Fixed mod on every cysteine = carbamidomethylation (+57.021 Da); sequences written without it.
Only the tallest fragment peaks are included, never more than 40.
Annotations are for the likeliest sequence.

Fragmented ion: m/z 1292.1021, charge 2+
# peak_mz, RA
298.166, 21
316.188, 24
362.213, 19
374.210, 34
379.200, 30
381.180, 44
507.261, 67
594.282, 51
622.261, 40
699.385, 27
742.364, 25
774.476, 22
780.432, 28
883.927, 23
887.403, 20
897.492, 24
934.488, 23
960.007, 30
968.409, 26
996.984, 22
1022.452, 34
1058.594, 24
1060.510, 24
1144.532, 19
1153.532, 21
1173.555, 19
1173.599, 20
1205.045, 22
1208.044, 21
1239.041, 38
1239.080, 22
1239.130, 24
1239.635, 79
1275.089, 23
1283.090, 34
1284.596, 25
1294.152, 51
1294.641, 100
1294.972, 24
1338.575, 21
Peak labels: y3 = 379.200; y4 = 507.261; b5 = 594.282; b9-H2O = 1022.452; b20-H2O++ = 1144.532; b20++ = 1153.532; precursor-H2O++ = 1283.090
Likeliest peptide: SITYELMDSVDTHLNELDQTMK
How sure: 60%
Observed mass: 2582.190 Da

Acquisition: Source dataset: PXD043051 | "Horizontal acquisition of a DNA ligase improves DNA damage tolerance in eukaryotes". In terms of species, the sample is from Adineta vaga. Experimental condition: material: whole animal soluble protein extract. The proteins underwent trypsin digestion. The instrument used was timsTOF Pro.